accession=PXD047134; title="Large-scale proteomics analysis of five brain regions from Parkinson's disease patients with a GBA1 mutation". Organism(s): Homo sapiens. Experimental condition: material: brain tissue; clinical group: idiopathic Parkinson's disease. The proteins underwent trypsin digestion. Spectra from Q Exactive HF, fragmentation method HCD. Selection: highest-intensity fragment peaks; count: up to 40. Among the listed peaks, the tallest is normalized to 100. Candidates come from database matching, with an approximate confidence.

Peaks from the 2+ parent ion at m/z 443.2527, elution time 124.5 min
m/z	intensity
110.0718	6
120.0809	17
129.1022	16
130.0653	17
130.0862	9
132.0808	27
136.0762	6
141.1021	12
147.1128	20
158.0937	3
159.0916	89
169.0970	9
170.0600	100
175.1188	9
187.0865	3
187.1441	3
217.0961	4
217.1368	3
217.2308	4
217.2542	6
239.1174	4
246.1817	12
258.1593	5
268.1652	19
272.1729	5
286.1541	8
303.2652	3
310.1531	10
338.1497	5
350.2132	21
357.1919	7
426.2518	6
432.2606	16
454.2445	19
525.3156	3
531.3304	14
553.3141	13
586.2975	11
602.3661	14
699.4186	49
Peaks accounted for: 147.11 (y1 +K); 246.18 (y2 +V); 432.26 (y3 +W); 531.33 (y4 +V); 602.37 (y5 +A); 699.42 (y6 +P); 350.21 (y6^2); 454.24 (b4); 129.10 (y1-H2O); 130.09 (y1-NH3); 426.25 (a4); 141.10 (int(PA-CO)); 169.10 (int(PA)); 258.16 (int(VW-CO)); 268.17 (int(PAV)); 286.15 (int(VW)); 357.19 (int(AVW)); 553.31 (int(PAVWV)); 159.09 (W immonium)
Leading candidate: WPAVWVK
ID confidence: secure, 99%
Modifications: none | Chemical formula: C46H64N10O8 | Backbone bonds with an ion: 6 of 6 | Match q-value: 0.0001 | Protein: Serine incorporator 3 (SERINC3, Q13530) | Location: 440-446 | Neutral mass: 884.491 Da